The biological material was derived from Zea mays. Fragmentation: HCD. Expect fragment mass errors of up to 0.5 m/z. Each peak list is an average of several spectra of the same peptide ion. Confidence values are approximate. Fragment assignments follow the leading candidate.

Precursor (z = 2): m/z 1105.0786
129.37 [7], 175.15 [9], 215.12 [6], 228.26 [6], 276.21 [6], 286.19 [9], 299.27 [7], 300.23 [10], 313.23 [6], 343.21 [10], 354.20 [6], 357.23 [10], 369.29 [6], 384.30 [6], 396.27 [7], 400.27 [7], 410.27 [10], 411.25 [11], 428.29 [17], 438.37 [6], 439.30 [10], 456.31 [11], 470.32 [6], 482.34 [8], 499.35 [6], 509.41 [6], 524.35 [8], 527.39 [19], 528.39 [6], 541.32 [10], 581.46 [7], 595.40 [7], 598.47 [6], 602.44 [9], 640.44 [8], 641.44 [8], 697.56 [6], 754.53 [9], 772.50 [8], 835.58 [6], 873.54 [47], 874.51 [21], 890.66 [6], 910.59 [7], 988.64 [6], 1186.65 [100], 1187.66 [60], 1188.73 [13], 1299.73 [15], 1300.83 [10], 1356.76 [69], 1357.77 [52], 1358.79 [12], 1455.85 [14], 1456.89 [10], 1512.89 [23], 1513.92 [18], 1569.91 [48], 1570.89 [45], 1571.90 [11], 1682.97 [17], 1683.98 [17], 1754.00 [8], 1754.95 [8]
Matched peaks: y10 1186.65, y12 1356.76, y10 M+1 1187.66, y12 M+1 1357.77, y15 1569.91, y7 873.54, y15 M+1 1570.89, y14 1512.89, y7 M+1 874.51, b6 527.39, y14 M+1 1513.92, a5 428.29, y16 M+1 1683.98, y16 1682.97, y11 1299.73, y13 1455.85, b5 456.31, y13 M+1 1456.89, y3 439.30, b4 343.21, y11 M+1 1300.83, y1 175.15, y4 602.44, b9 754.53, y6 772.50, y17 M+1 1754.95, b7 640.44, y17 1754.00, b11 910.59, a6 499.35, b5-18 438.37, y8 988.64, b8 697.56, y2 276.21, b10-18 835.58, b3 228.26, b6 M+1 528.39, b6-18 509.41
Candidate peptides:
1) GAVDLALGGVGLPTDTGLYYTR (99%)
Mods: none
Formula: C99H157N25O32
Theoretical neutral mass: 2208.1426 Da
Intensity explained: 78%
Bonds covered: 17 of 21
Residues the ladder does not order: G1-V3, P13-T14, G17-L18